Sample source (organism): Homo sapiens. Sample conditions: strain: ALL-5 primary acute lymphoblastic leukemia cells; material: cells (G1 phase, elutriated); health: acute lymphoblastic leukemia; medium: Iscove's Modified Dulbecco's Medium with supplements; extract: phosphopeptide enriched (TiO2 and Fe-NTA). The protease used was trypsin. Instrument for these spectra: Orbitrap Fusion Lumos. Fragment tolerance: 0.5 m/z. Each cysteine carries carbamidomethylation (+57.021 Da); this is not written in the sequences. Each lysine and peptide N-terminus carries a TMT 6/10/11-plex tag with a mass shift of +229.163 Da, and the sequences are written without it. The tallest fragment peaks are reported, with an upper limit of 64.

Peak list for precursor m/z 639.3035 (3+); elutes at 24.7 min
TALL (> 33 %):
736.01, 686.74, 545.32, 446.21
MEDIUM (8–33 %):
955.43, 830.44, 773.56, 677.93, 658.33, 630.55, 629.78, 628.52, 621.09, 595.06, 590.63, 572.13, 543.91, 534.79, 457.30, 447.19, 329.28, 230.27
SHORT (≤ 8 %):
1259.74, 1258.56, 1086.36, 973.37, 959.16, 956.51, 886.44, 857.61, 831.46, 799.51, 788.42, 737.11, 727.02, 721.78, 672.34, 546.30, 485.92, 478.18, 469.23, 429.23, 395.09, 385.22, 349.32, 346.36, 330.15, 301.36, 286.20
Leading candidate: S[Phospho]GGNSSSSLGDIVPSSR, 0.40; SGGNS[Phospho]SSSLGDIVPSSR, 0.30; SGGNSS[Phospho]SSLGDIVPSSR, 0.20
Peaks accounted for, assuming the first:
349.32,y3
446.21,y4
545.32,y5
658.33,y6
773.56,y7
830.44,y8
886.44,b7
973.37,b8
543.91,b9 2+
572.13,b10 2+
1258.56,b11
629.78,b11 2+
736.01,b13 2+
429.23,y4-NH3
788.42,b7-H3PO4
955.43,b8-H2O
478.18,b8-H2O 2+
534.79,b9-H2O 2+
727.02,b13-H2O 2+
686.74,b12 2+ or b13-H3PO4 2+
447.19,y4 isotope
546.30,y5 isotope
831.46,y8 isotope
956.51,b8-H2O isotope
1259.74,b11 isotope